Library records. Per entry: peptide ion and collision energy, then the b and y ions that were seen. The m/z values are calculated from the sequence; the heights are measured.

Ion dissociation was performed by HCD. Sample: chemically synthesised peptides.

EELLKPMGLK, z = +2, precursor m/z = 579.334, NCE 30
147.113 311 y1
259.092 568 b2
260.197 51 y2
317.218 103 y3
337.207 29 y6++
372.177 322 b3
393.749 45 y7++
448.259 41 y4
449.739 8 b8++
450.291 412 y8++
485.261 63 b4
514.812 175 y9++
545.312 999 y5
673.407 634 y6
710.408 6 b6
786.491 497 y7
841.449 10 b7
898.470 39 b8
899.575 338 y8
1011.554 71 b9
1028.617 20 y9

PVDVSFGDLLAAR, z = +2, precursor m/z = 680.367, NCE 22
175.119 96 y1
197.128 605 b2
246.156 80 y2
312.155 527 b3
317.193 179 y3
411.224 802 b4
430.277 108 y4
498.256 357 b5
543.361 101 y5
582.306 23 y11++
645.324 146 b6
658.388 126 y6
702.346 58 b7
715.410 625 y7
817.373 67 b8
862.478 493 y8
930.457 47 b9
949.510 999 y9
1043.541 79 b10
1048.579 189 y10
1114.578 40 b11
1163.605 655 y11
1262.674 63 y12

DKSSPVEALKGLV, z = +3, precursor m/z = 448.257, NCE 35
118.086 727 y1
231.170 309 y2
244.129 821 b2
258.127 93 b5++
300.708 18 y6++
331.161 175 b3
414.763 16 y8++
416.287 500 y4
418.193 999 b4
515.246 495 b5
529.371 215 y5
556.801 25 b11++
600.408 276 y6
614.314 185 b6
729.451 222 y7
743.357 70 b7
814.394 30 b8
927.478 24 b9

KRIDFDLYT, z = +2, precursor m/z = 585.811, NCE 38
120.066 155 y1
257.161 9 b4++
283.129 153 y2
285.203 36 b2
330.695 15 b5++
388.208 190 b6++
398.287 19 b3
444.751 37 b7++
513.314 170 b4
526.282 3 b8++
660.383 64 b5
775.410 999 b6
888.494 279 b7
1051.557 31 b8

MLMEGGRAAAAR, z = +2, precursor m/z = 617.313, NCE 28
175.119 875 y1
245.132 619 b2
317.193 111 y3
365.209 999 y8++
376.172 83 b3
459.267 208 y5
495.251 189 y10++
530.257 117 b11++
775.359 285 b7
858.454 183 y9
988.470 127 b10
989.495 94 y10
1059.507 744 b11

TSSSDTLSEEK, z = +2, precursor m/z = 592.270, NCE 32
147.113 86 y1
189.087 445 b2
276.155 162 y2
405.198 100 y3
492.230 331 y4
541.746 13 y10++
605.314 160 y5
706.362 317 y6
821.389 312 y7
908.421 443 y8
995.453 999 y9
1082.485 183 y10

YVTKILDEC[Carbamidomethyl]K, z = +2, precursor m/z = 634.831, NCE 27
147.113 168 y1
263.139 480 b2
307.143 456 y2
364.187 180 b3
436.186 400 y3
453.242 72 y7++
492.282 95 b4
503.766 999 y8++
551.213 271 y4
553.300 228 y9++
605.366 235 b5
664.297 553 y5
718.450 135 b6
777.381 699 y6
833.477 310 b7
905.476 293 y7
962.519 164 b8
1006.524 981 y8
1105.592 41 y9
1122.550 51 b9

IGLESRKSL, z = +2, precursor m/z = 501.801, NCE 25
132.102 11 y1
171.113 85 b2
219.134 67 y2
284.197 56 b3
295.685 2 y5++
347.229 15 y3
360.206 34 y6++
392.737 60 b7++
413.239 43 b4
416.748 316 y7++
436.253 228 b8++
445.259 999 y8++
503.330 23 y4
590.362 146 y5
656.373 16 b6
719.405 191 y6
784.468 71 b7
832.489 77 y7
871.500 16 b8
889.510 195 y8

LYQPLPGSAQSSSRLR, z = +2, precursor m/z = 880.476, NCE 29
175.119 161 y1
277.155 186 b2
405.213 306 b3
502.266 62 b4
573.305 350 y11++
615.350 64 b5
678.373 999 y13++
742.402 327 y14++
823.934 177 y15++
991.528 59 y9
1145.602 459 y11
1355.739 383 y13
1585.833 117 b15